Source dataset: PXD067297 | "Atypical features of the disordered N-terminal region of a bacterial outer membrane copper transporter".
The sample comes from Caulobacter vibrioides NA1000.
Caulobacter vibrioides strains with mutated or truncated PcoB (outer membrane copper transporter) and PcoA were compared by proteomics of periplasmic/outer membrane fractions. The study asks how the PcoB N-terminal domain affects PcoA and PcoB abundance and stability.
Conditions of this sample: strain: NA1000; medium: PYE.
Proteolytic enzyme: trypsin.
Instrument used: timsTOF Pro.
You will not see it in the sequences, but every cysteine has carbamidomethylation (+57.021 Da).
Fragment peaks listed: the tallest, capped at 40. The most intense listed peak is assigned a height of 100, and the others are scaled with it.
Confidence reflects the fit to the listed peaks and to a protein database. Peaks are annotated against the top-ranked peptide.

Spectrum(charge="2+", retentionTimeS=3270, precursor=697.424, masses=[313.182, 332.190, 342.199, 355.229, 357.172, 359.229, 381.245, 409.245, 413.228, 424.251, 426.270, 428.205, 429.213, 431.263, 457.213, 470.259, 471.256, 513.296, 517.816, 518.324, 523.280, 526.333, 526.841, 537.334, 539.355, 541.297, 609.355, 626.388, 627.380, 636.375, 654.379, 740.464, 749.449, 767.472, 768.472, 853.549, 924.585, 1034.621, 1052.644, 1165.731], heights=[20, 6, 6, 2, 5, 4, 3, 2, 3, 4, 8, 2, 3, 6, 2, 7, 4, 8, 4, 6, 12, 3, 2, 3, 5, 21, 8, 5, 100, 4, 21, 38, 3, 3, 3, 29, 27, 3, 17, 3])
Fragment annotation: y3 at 332.190; b3 at 342.199; internal PVVQ at 424.251; internal LQAL at 426.270; y4 at 431.263; b4 at 470.259; y5-NH3 at 513.296; b5-H2O at 523.280; b5 at 541.297; a6 at 626.388; y6 at 627.380; b6-H2O at 636.375; b6 at 654.379; y7 at 740.464; b7-H2O at 749.449; b7 at 767.472; y8 at 853.549; y9 at 924.585; y10 at 1052.644; y11 at 1165.731
Proposed peptide: LDLQALIPVVQGK (high, 99%)
Formula: C64H112N16O18 | Theoretical neutral mass: 1392.8341 Da | Matched intensity: 79% | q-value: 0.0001 | Order not shown by the fragments: L1-D2, P8-V9, Q11-K13